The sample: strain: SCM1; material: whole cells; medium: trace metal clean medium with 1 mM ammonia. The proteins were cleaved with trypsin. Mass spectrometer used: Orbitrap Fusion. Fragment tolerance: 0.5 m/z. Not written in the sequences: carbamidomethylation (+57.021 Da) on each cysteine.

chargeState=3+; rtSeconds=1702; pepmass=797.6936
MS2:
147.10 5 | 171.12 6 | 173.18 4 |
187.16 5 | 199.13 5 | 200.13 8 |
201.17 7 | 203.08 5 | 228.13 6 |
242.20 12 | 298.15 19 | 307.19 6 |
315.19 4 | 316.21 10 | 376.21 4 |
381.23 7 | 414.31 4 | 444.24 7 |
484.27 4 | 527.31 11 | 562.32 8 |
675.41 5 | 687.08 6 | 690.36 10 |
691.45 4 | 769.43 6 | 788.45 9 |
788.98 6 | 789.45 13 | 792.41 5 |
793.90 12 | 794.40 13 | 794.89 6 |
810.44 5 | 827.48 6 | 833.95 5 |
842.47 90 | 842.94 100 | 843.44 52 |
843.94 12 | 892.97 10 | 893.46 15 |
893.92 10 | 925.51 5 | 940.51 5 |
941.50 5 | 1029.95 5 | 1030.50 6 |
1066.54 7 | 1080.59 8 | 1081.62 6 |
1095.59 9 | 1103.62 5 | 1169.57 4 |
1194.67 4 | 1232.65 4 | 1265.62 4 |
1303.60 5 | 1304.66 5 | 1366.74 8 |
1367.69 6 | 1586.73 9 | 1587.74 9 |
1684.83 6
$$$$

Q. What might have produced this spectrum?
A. DSIQYTPPADAEYLHYGYCK
Conf.: 99%

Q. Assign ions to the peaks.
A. 147.10 = y1 | 203.08 = b2 | 298.15 = b3-H2O | 307.19 = y2 | 316.21 = b3 | 414.31 = y6++ | 444.24 = b4 | 527.31 = y4 | 690.36 = y5 | 691.45 = y5 M+1 | 788.45 = b7-NH3 | 793.90 = y13++ | 810.44 = y6-NH3 | 827.48 = y6 | 842.47 = y14++ | 892.97 = y15++ | 940.51 = y7 | 1103.62 = y8 | 1232.65 = y9 | 1303.60 = y10 | 1586.73 = y13 | 1587.74 = y13 M+1 | 1684.83 = b15-NH3

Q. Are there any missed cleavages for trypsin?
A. Missed cleavages: none.

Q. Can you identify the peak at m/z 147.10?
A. The annotation at m/z 147.10 is y1, which stands for the last residue (K), charge 1+.